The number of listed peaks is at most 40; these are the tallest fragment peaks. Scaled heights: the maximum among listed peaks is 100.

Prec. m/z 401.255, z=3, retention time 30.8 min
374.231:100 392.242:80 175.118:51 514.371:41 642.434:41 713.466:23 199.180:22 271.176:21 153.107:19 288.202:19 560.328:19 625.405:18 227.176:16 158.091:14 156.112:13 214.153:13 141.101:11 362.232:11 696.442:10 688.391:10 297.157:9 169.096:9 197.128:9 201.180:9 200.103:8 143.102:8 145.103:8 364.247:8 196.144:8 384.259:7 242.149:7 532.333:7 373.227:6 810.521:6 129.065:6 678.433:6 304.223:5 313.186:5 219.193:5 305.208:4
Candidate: [iTRAQ8plex]-SPAQILLR (confidence 95%)
Explained intensity: 69%; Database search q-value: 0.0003; Measured neutral mass: 1200.743 Da
Explained peaks:
374.231:100 [?] 392.242:80 [b1] 175.118:51 [y1] 514.371:41 [y4] 642.434:41 [y5] 713.466:23 [y6] 199.180:22 [internal-IL-CO] 271.176:21 [y2-NH3] 153.107:19 [?] 288.202:19 [y2] 560.328:19 [b3] 625.405:18 [y5-NH3] 227.176:16 [internal-IL] 158.091:14 [y1-NH3] 156.112:13 [?] 214.153:13 [internal-QI-CO] 141.101:11 [internal-PA-CO] 362.232:11 [?] 696.442:10 [y6-NH3] 688.391:10 [b4] 297.157:9 [internal-PAQ] 169.096:9 [internal-PA] 197.128:9 [?] 201.180:9 [?] 200.103:8 [internal-AQ] 143.102:8 [?] 145.103:8 [?] 364.247:8 [a1] 196.144:8 [?] 384.259:7 [y3-NH3] 242.149:7 [internal-QI] 532.333:7 [a3] 373.227:6 [?] 810.521:6 [y7] 129.065:6 [?] 678.433:6 [?] 304.223:5 [?] 313.186:5 [internal-AQI] 219.193:5 [?] 305.208:4 [?]

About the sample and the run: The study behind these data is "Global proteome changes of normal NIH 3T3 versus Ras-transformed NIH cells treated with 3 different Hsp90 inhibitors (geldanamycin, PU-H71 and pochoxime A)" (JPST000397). Sample origin: Mus musculus. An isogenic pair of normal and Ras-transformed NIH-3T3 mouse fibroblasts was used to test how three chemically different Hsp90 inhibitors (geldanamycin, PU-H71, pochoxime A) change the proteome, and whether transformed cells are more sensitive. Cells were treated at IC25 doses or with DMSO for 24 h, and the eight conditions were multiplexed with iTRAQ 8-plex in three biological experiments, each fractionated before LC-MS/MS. The proteins were cleaved with trypsin. Instrument: TripleTOF 5600.